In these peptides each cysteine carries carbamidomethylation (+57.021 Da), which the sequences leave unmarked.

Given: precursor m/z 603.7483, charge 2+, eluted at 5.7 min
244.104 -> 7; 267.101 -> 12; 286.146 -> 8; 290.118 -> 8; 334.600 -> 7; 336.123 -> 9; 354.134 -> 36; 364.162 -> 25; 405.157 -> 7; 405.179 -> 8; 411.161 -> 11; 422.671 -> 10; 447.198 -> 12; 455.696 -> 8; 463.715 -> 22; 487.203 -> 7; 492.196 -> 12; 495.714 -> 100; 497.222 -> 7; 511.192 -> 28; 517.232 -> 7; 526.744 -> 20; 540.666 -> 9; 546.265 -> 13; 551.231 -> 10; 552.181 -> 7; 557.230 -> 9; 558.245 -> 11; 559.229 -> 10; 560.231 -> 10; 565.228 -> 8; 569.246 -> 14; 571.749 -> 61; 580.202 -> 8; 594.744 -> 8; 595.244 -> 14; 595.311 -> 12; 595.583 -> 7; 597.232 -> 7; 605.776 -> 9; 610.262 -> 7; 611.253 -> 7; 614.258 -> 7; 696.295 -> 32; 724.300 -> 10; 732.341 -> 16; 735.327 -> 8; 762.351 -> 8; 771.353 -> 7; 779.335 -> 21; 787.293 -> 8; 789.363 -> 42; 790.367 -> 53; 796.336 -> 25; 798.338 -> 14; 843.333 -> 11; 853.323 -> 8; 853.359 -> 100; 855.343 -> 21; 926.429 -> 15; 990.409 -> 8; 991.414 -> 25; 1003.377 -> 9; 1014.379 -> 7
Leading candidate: SEHGWVM(ox)CGK (very strong, 99%)
Modified residues: oxidation on M7
Elemental formula: C50H75N15O16S2
Mass error: -11.4 ppm
Cleavages seen: 8 of 9
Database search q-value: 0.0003
Precursor neutral mass: 1205.482 Da
Stretches of unproven order: G9-K10
Fragment ions: 364.162 -> y3, 511.192 -> y4, 610.262 -> y5, 796.336 -> y6, 853.359 -> y7, 990.409 -> y8, 495.714 -> y8²⁺, 560.231 -> y9²⁺, 354.134 -> b3, 411.161 -> b4, 597.232 -> b5, 696.295 -> b6, 843.333 -> b7, 1003.377 -> b8, 447.198 -> y4-CH4SO, 546.265 -> y5-CH4SO, 732.341 -> y6-CH4SO, 789.363 -> y7-CH4SO, 463.715 -> y8-CH4SO²⁺, 487.203 -> y8-NH3²⁺, 551.231 -> y9-H2O²⁺, 336.123 -> b3-H2O, 290.118 -> b5-H2O²⁺, 779.335 -> b7-CH4SO, 571.749 -> p-CH4SO²⁺, 594.744 -> p-H2O²⁺, 595.244 -> p-NH3²⁺

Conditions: Digestion: trypsin. Instrument = timsTOF Pro.